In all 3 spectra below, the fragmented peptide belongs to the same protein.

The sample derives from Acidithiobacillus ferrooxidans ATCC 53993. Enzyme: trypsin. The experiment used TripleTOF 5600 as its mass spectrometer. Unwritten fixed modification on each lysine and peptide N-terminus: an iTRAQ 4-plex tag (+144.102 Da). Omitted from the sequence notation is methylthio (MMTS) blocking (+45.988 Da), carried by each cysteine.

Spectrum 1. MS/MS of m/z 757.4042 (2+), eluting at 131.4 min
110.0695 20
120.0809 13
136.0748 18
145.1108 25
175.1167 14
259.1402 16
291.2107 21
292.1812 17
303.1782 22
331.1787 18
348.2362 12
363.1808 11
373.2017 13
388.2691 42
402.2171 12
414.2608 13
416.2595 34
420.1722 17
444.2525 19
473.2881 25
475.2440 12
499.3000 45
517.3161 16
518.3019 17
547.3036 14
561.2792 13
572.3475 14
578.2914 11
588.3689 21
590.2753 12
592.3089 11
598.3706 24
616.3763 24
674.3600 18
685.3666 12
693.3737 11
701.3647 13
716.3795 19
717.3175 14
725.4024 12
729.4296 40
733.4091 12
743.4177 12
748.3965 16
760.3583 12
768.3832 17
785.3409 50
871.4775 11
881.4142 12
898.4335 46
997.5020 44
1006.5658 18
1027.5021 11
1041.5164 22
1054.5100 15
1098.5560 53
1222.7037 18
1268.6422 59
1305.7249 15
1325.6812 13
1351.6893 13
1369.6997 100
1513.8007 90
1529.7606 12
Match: TGLTVLGYGALCR (near certain, 99%)
Explained peaks: parent 1513.8007, y12 1268.6422, y10 1098.5560, y7 785.3409, y8 898.4335, b4-H2O 499.3000, y9 997.5020, a3 388.2691, b3 416.2595, b5-H2O 598.3706, b5 616.3763, b2 303.1782, immonium Y 136.0748, b9 1006.5658, y3-NH3 420.1722, parent-H2O^2 748.3965, b4 517.3161, y1 175.1167, y8-NH3 881.4142

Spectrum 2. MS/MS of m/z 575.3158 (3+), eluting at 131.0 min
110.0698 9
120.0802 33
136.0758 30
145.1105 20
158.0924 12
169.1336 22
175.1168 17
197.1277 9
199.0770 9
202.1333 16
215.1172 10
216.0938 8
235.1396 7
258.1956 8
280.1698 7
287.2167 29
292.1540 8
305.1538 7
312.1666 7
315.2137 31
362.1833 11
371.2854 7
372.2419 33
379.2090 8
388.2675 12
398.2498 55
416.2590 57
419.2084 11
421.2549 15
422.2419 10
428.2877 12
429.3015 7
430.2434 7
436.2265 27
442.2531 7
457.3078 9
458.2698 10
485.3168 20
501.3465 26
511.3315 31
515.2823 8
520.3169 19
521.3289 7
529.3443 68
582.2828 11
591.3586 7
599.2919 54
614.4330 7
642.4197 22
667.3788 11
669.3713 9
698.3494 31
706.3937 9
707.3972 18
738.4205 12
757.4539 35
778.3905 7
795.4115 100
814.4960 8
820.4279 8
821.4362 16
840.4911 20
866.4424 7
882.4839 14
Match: GITLIDTAPVYGFGR (near certain, 99%)
Explained peaks: y7 795.4115, b4 529.3443, b3 416.2590, b3-H2O 398.2498, y5 599.2919, b6 757.4539, immonium F 120.0802, b4-H2O 511.3315, b2 315.2137, y6 698.3494, immonium Y 136.0758, a2 287.2167, y4 436.2265, a4 501.3465, int. PV-CO 169.1336, b5 642.4197, b7-H2O 840.4911, y1 175.1168, b1 202.1333, a3 388.2675, y1-NH3 158.0924, y4-NH3 419.2084, y3-NH3 362.1833, y2-NH3 215.1172, int. PV 197.1277, y3 379.2090, a5 614.4330, y7-NH3 778.3905, y8 866.4424

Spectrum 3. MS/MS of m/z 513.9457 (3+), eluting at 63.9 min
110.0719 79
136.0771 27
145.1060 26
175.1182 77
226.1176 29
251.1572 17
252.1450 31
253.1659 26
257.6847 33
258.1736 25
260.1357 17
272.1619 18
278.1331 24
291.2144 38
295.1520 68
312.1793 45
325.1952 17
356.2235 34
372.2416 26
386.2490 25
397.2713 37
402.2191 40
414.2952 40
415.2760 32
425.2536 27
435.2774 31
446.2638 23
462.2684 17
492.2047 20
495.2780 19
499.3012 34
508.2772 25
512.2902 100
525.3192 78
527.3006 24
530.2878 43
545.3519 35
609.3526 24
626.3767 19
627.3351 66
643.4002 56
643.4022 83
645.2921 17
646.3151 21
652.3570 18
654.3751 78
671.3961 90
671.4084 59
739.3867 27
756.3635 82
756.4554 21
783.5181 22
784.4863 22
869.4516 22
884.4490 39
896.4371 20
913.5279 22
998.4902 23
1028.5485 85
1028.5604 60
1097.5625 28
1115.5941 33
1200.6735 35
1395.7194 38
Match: IRQEIEDSLHR (near certain, 99%)
Explained peaks: y4 512.2902, b4 671.3961, b7 1028.5485, y6 756.3635, immonium H 110.0719, b3-NH3 525.3192, b4-NH3 654.3751, y1 175.1182, y2-NH3 295.1520, a4 643.4002, y2 312.1793, b2 414.2952, b2-NH3 397.2713, b8 1115.5941, b8-H2O 1097.5625, y3 425.2536, parent-NH3^3 508.2772, y8 998.4902, y7 869.4516, b5 784.4863, b6 913.5279

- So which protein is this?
  Aldo/keto reductase (DN052_13790, A0A2W1KC93).

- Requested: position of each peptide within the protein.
  GITLIDTAPVYGFGR (47-61), IRQEIEDSLHR (103-113), TGLTVLGYGALCR (196-208).

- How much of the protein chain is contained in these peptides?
  Covered residues: 39/332 (12%).